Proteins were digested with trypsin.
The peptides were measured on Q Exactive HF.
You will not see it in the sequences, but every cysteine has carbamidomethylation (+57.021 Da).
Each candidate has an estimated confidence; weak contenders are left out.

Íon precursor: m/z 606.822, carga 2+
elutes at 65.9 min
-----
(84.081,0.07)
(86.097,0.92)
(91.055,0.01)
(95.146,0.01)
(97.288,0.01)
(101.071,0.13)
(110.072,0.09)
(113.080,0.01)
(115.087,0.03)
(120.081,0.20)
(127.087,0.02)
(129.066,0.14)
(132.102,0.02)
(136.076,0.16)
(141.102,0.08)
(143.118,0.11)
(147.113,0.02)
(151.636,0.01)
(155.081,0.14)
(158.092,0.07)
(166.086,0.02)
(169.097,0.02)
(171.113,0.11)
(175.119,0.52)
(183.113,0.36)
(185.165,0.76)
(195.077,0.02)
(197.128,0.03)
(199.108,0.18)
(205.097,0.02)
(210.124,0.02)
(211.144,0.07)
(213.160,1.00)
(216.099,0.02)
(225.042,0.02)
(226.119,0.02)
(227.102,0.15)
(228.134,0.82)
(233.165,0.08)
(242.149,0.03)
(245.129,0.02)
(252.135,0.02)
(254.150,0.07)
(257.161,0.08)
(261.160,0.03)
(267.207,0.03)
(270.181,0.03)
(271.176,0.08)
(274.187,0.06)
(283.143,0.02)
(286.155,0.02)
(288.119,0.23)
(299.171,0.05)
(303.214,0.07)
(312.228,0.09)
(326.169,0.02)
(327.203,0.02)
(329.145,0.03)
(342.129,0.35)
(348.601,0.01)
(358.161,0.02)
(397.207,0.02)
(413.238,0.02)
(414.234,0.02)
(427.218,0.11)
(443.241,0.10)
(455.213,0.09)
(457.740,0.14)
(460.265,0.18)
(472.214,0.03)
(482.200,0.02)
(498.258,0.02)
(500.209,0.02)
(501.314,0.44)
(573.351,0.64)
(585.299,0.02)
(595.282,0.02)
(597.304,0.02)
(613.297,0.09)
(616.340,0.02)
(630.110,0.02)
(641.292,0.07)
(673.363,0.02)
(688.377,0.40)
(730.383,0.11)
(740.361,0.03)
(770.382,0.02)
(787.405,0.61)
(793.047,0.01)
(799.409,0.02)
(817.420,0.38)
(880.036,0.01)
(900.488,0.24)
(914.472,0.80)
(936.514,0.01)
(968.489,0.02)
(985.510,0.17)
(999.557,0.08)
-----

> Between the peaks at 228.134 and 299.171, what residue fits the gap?
The difference is 71.037, which corresponds to alanine (A), residue mass 71.037.

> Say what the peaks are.
86.10 imm. L/I | 228.13 b3 | 914.47 y7 | 573.35 y4 | 175.12 y1 | 688.38 y5 | 817.42 y6 | 342.13 internal-PED | 199.11 internal-PE-CO | 460.27 y3 | 985.51 y8 | 227.10 internal-PE | 457.74 y7²⁺ | 129.07 b2 | 101.07 a2 | 171.11 internal-AV | 143.12 internal-AV-CO | 443.24 y3-NH3 | 455.21 internal-PEDI | 141.10 internal-AP-CO | 271.18 a4 | 257.16 y2-NH3 | 641.29 internal-PEDIW | 158.09 y1-NH3 | 274.19 y2 | 299.17 b4 | 242.15 internal-AVA | 740.36 internal-PEDIWV | 799.41 y6-H2O | 169.10 internal-AP | 210.12 b3-H2O | 286.16 internal-WV | 358.16 internal-EDI | 968.49 y8-NH3 | 397.21 internal-VAPE

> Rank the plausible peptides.
GAVAPEDIWVR (99%)